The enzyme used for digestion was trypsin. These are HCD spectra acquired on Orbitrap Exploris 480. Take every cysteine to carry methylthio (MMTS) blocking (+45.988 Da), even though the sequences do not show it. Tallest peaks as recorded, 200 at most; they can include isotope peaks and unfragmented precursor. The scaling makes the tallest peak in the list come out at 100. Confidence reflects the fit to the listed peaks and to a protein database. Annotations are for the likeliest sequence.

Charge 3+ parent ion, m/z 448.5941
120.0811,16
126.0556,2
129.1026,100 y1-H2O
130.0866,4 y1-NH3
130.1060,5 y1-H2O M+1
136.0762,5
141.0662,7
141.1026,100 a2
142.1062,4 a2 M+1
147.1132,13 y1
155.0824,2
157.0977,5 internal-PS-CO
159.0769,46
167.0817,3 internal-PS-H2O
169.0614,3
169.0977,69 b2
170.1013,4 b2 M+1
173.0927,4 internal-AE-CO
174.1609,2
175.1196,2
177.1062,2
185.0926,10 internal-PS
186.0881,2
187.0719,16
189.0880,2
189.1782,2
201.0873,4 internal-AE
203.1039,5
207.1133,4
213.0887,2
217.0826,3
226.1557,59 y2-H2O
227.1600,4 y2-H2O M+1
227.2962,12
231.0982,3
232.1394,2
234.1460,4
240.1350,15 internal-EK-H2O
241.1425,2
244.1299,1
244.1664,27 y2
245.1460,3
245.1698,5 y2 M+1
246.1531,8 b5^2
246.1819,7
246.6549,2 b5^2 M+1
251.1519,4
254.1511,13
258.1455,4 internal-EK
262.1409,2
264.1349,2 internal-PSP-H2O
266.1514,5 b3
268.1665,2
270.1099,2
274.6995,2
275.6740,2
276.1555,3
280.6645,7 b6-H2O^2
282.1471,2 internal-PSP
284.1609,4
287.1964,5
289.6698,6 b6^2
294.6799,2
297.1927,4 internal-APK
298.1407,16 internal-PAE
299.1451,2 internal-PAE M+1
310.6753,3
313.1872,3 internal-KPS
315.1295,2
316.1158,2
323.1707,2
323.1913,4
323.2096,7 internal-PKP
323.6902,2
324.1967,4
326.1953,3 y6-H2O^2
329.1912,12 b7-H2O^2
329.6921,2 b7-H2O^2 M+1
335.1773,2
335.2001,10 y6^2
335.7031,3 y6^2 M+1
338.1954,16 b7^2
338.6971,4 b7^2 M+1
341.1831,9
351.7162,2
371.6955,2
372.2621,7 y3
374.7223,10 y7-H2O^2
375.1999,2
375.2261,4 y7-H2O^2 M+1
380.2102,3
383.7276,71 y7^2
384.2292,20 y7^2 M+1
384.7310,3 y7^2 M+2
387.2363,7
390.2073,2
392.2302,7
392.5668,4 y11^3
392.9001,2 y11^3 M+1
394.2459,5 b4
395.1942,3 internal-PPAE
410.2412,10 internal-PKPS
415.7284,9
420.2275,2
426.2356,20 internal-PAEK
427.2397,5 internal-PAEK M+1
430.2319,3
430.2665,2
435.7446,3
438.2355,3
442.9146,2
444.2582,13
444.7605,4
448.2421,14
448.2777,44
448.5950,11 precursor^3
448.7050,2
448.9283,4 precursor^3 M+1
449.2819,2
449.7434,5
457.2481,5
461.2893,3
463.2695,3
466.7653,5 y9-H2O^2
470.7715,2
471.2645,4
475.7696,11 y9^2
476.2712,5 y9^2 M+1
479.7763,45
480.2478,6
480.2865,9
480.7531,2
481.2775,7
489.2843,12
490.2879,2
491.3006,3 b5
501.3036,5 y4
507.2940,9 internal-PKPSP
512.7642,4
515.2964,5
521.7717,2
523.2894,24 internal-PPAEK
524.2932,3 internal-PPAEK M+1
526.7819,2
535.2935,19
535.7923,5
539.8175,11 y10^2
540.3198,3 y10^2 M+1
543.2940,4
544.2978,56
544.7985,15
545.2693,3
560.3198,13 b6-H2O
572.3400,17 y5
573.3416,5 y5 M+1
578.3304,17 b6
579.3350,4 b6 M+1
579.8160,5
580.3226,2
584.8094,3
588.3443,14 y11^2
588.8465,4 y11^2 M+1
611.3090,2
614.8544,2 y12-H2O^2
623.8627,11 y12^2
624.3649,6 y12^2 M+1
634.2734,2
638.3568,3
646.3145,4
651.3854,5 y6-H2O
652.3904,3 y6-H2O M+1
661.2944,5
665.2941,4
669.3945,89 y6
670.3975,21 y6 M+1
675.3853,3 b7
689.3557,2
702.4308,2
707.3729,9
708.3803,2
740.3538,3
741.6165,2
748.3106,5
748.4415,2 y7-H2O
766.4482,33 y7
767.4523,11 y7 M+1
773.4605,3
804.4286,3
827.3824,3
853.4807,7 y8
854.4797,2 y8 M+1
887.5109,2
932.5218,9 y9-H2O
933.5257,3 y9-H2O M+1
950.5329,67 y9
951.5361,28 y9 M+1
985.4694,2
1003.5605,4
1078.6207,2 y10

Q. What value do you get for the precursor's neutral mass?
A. With 1.00728 as the proton mass, (m/z − 1.00728) × 3 = 1342.760 Da.

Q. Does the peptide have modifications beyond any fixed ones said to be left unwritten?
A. No, nothing to report.

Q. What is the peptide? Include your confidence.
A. PAPKPSPPAEKPK
ID confidence: 99%